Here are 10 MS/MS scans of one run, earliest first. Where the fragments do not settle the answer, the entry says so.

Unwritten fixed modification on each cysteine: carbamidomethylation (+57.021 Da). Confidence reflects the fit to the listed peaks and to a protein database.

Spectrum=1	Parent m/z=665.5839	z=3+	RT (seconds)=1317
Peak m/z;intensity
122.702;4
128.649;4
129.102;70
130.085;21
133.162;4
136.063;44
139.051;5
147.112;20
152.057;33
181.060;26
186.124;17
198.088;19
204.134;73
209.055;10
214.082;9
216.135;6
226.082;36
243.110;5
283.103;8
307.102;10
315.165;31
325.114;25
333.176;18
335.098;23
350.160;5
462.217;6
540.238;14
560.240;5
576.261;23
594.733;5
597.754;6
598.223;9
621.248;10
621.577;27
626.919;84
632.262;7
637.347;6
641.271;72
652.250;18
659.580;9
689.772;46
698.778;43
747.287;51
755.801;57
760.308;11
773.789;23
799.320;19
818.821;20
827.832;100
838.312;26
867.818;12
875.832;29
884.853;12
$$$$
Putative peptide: QNGSNDSDRYS(ph)DNEEGK, 95%
Error: +0.6 ppm
Annotation: {"147.112": "y1", "204.134": "y2", "333.176": "y3", "462.217": "y4", "576.261": "y5", "243.110": "b2", "129.102": "y1-H2O", "130.085": "y1-NH3", "186.124": "y2-H2O", "315.165": "y3-H2O", "760.308": "y7-H3PO4", "540.238": "y9-H3PO4^2", "597.754": "y10-H3PO4^2", "641.271": "y11-H3PO4^2", "698.778": "y12-H3PO4^2", "755.801": "y13-H3PO4^2", "799.320": "y14-H3PO4^2", "827.832": "y15-H3PO4^2", "867.818": "y15-H2O^2", "884.853": "y16-H3PO4^2", "226.082": "b2-NH3", "283.103": "b3-NH3", "598.223": "b6-H2O", "875.832": "b16-H3PO4^2", "659.580": "precursor-H2O^3"}

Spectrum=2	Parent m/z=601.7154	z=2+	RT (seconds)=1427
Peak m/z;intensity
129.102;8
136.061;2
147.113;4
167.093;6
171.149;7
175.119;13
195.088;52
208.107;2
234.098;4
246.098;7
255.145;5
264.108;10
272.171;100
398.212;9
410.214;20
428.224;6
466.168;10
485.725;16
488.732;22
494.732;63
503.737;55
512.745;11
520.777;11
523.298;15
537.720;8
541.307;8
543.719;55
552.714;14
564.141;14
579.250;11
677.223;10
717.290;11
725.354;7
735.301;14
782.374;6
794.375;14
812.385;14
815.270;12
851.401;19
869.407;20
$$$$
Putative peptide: HGS(ph)SDISS(ph)PR, 65%; or HGSS(ph)DISS(ph)PR, 20%; or HGS(ph)SDIS(ph)SPR, 5%
Annotation, assuming the first: {"175.119": "y1", "272.171": "y2", "195.088": "b2", "564.141": "b5", "677.223": "b6", "255.145": "y2-NH3", "428.224": "y4-H3PO4", "541.307": "y5-H3PO4", "264.108": "b3-H3PO4", "466.168": "b5-H3PO4", "579.250": "b6-H3PO4", "167.093": "a2"}

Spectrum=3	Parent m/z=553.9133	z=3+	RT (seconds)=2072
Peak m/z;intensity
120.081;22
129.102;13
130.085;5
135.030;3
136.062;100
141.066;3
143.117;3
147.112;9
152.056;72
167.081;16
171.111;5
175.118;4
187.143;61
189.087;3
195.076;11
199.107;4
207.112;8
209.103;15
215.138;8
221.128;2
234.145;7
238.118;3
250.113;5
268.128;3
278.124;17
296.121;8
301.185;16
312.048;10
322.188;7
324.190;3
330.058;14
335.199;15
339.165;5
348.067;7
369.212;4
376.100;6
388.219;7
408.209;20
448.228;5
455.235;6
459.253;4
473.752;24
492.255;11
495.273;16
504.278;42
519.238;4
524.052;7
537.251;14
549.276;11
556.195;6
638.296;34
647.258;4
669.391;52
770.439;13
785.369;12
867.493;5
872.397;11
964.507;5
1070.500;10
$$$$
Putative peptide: TIAHS(ph)PTSFTESSSK, 98%
Error: -0.5 ppm
Annotation: {"147.112": "y1", "234.145": "y2", "408.209": "y4", "537.251": "y5", "638.296": "y6", "785.369": "y7", "872.397": "y8", "1070.500": "y10", "215.138": "b2", "129.102": "y1-H2O", "130.085": "y1-NH3", "519.238": "y5-H2O", "492.255": "b5-H3PO4", "187.143": "a2", "322.188": "internal-IAH", "376.100": "internal-AHS(ph)", "120.081": "immonium F"}

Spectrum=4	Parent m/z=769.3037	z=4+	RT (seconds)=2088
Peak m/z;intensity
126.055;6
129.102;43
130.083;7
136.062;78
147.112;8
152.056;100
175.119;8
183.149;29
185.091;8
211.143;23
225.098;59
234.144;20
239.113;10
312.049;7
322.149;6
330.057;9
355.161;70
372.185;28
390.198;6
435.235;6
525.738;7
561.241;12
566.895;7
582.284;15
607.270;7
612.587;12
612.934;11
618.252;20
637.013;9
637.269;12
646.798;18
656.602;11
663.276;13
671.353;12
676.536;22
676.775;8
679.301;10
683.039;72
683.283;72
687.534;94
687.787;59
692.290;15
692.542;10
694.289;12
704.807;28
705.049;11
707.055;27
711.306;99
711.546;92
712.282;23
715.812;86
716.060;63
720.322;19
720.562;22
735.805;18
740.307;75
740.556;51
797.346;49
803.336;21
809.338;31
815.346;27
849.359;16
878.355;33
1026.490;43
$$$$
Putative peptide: LPSHSFEIDHEDADKDEDTTS(ph)HSS(ph)SK, 15%; or LPSHSFEIDHEDADKDEDTTS(ph)HS(ph)SSK, 15%; or LPSHSFEIDHEDADKDEDTT(ph)SHSS(ph)SK, 10%; or LPSHSFEIDHEDADKDEDT(ph)TSHSS(ph)SK, 10%
Annotation, assuming the first: {"147.112": "y1", "234.144": "y2", "211.143": "b2", "435.235": "b4", "1026.490": "b9", "582.284": "b10^2", "646.798": "b11^2", "797.346": "b14^2", "612.934": "b16^3", "694.289": "b18^3", "129.102": "y1-H2O", "390.198": "y4-H3PO4", "183.149": "a2"}

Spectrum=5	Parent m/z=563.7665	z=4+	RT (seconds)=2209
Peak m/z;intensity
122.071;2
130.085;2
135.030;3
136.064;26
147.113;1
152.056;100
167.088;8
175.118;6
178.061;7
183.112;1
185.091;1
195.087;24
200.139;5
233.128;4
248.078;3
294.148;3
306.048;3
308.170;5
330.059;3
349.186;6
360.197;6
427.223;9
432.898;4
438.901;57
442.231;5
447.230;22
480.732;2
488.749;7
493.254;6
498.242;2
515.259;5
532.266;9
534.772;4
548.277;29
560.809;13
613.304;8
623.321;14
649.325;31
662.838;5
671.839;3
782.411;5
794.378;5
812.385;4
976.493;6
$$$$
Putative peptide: GHLSRPEAQSLS(ph)PYTTSANR, 95%
Error: -0.6 ppm
Annotation: {"175.118": "y1", "360.197": "y3", "447.230": "y4", "548.277": "y5", "649.325": "y6", "812.385": "y7", "195.087": "b2", "308.170": "b3", "976.493": "b9", "488.749": "b9^2", "532.266": "b10^2", "794.378": "y7-H2O", "623.321": "b12-H3PO4^2", "671.839": "b13-H3PO4^2"}

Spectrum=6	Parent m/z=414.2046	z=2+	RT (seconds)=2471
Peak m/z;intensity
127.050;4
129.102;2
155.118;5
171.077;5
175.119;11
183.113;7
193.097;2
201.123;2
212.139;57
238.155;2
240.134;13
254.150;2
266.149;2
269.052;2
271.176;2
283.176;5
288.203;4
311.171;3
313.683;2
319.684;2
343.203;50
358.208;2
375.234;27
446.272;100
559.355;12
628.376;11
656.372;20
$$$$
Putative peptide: TS(ph)LASLR, 90%; or T(ph)SLASLR, 10%
Error: -0.4 ppm
Annotation, assuming the first: {"175.119": "y1", "288.203": "y2", "375.234": "y3", "446.272": "y4", "559.355": "y5", "269.052": "b2", "271.176": "y2-NH3", "358.208": "y3-NH3", "628.376": "y6-H3PO4", "171.077": "b2-H3PO4", "183.113": "internal-SL-H2O", "201.123": "internal-SL"}

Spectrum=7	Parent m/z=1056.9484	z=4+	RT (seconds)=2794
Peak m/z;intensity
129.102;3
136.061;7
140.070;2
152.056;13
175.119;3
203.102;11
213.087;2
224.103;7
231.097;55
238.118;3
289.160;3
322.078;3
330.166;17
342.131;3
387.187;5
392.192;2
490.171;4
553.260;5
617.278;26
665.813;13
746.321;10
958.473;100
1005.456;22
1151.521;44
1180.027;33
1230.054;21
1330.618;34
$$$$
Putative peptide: TEVPGS(ph)PAGTEGNCQEATGPSTVDTQNEPLDMKEPDEEK, 80%; or TEVPGSPAGT(ph)EGNCQEATGPSTVDTQNEPLDMKEPDEEK, 5%
Annotation, assuming the first: {"203.102": "y3^2", "617.278": "y5", "746.321": "y6", "1005.456": "y8", "1330.618": "y11", "665.813": "y11^2", "1151.521": "y20^2", "1180.027": "y21^2", "231.097": "b2", "330.166": "b3", "129.102": "y1-H2O", "387.187": "y3-H2O", "213.087": "b2-H2O", "553.260": "b6-H3PO4", "322.078": "internal-PGS(ph)", "342.131": "internal-EPD", "490.171": "internal-PGS(ph)PA"}

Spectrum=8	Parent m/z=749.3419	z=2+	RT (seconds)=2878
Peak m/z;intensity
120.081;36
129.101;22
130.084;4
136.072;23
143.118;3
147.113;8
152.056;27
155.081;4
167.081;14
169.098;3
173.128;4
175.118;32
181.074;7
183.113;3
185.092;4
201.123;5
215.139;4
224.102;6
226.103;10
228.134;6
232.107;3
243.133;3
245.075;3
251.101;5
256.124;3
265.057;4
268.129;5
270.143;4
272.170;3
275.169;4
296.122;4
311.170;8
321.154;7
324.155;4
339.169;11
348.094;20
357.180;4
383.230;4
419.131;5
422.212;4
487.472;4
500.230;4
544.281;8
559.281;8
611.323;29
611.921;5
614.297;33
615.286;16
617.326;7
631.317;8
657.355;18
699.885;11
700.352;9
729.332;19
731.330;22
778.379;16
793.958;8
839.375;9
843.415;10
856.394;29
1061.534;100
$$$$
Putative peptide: S(ph)PTAPSVFSPTGNR, 98%
Error: +2.1 ppm
Annotation: {"175.118": "y1", "544.281": "y5", "631.317": "y6", "778.379": "y7", "1061.534": "y10", "265.057": "b2", "167.081": "b2-H3PO4", "268.129": "b3-H3PO4", "348.094": "b3-H2O", "339.169": "b4-H3PO4", "419.131": "b4-H2O", "700.352": "precursor-H3PO4^2", "169.098": "internal-AP", "185.092": "internal-PS", "270.143": "internal-PTA", "120.081": "immonium F"}

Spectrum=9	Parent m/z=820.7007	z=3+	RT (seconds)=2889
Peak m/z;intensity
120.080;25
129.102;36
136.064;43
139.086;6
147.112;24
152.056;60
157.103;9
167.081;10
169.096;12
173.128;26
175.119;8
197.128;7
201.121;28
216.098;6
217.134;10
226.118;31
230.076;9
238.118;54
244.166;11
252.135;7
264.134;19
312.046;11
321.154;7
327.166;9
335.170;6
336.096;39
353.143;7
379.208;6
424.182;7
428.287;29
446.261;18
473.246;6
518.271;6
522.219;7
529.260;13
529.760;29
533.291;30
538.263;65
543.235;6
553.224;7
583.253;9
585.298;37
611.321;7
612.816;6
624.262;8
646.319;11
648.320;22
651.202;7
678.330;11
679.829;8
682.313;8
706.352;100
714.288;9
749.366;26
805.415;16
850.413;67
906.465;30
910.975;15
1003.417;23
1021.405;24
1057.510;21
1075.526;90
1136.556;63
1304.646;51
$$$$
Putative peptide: SLFTS(ph)QPSGEAEAPQTTDSPTTK, 45%; or SLFT(ph)SQPSGEAEAPQTTDSPTTK, 25%; or SLFTSQPS(ph)GEAEAPQTTDSPTTK, 15%
Annotation, assuming the first: {"147.112": "y1", "446.261": "y4", "533.291": "y5", "648.320": "y6", "749.366": "y7", "850.413": "y8", "1075.526": "y10", "538.263": "y10^2", "201.121": "b2", "129.102": "y1-H2O", "1057.510": "y10-H2O", "529.260": "y10-H2O^2", "529.760": "y10-NH3^2", "646.319": "b6-H3PO4", "173.128": "a2", "327.166": "internal-PQT", "120.080": "immonium F"}

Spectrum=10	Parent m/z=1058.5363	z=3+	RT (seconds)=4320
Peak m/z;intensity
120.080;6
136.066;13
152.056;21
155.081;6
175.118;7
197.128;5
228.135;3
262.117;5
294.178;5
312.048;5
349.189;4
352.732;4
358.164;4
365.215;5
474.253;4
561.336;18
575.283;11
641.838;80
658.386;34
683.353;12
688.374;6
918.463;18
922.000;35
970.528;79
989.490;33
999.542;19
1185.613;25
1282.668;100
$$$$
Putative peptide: NFSGTASTSLLGPPPGLLT(ph)PPVATELSQNAR, 90%
Error: +2.1 ppm
Annotation: {"175.118": "y1", "575.283": "y5", "688.374": "y6", "918.463": "y8", "989.490": "y9", "1185.613": "y11", "1282.668": "y12", "641.838": "y12^2", "262.117": "b2", "683.353": "y13-H3PO4^2", "922.000": "y18-H3PO4^2", "970.528": "y19-H3PO4^2", "155.081": "internal-GP", "197.128": "internal-PV", "294.178": "internal-PPV", "365.215": "internal-LGPP", "120.080": "immonium F"}

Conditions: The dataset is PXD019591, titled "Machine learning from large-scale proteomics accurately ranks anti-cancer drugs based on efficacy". The sample derives from Homo sapiens. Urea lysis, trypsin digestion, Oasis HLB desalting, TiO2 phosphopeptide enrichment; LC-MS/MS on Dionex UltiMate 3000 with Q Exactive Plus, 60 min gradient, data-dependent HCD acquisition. Experimental condition: material: cancer cell line. The digesting enzyme was trypsin. Run on Q Exactive Plus.